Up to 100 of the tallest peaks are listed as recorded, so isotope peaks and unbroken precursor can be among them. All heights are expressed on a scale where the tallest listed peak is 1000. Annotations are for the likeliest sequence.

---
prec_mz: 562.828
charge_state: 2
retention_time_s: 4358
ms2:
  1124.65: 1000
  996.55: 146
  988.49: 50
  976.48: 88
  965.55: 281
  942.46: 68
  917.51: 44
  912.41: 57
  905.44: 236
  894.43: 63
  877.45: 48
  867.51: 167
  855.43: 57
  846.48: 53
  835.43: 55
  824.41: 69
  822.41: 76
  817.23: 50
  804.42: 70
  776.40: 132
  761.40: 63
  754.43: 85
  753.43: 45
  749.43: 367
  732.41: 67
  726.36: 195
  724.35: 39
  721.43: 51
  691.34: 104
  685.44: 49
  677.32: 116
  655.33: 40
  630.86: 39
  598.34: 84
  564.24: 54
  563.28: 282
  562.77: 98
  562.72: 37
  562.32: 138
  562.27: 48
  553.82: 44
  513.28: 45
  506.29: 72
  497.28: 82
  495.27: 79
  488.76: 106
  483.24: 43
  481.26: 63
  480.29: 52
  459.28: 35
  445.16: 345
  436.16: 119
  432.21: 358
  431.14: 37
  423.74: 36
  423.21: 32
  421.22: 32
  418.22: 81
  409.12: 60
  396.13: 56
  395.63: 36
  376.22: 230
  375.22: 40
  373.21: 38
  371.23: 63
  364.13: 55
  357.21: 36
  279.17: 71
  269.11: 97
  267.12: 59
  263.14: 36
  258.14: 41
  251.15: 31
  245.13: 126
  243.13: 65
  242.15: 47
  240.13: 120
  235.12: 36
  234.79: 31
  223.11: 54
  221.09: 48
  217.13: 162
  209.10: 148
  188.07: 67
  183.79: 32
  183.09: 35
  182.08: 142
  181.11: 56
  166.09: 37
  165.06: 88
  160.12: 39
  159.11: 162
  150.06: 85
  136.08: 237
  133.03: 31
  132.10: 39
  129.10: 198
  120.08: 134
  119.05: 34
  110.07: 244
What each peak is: 132.10 -> y1+ +L, 279.17 -> y2+ +F, 376.22 -> y3+ +P, 513.28 -> y4+ +H, 754.43 -> y6+ +LQ, 867.51 -> y7+ +L, 996.55 -> y8+ +E, 258.14 -> b2+ +KE, 371.23 -> b3+ +L, 749.43 -> b6+ +LQH, 375.22 -> b6++, 846.48 -> b7+ +P, 423.74 -> b7++, 497.28 -> b8++ +F, 495.27 -> y4-H2O+, 240.13 -> b2-H2O+, 732.41 -> b6-NH3+, 721.43 -> a6+, 553.82 -> p-H2O++, 1124.65 -> p+, 110.07 -> immonium H, 120.08 -> immonium F
Likeliest peptide: KELLQHPFL
ID confidence: near certain, 99%
Monoisotopic mass: 1123.6390 Da
Share of listed intensity explained: 32%
Bond coverage: 7 of 8
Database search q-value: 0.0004
Observed mass: 1123.641 Da
Residues whose order the peaks leave open: L4-Q5

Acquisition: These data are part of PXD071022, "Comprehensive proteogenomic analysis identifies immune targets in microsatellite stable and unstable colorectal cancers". The sample comes from Homo sapiens. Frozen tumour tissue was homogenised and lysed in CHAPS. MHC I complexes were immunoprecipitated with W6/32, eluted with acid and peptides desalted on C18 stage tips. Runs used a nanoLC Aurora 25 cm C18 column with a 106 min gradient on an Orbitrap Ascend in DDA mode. Conditions of this sample: material: primary tumor tissue (large intestine); clinical group: colorectal adenocarcinoma; extract: HLA class I peptides (W6/32 immunoprecipitation). Data were acquired on peptides that had not been treated with a protease. The instrument in this experiment was Orbitrap Ascend.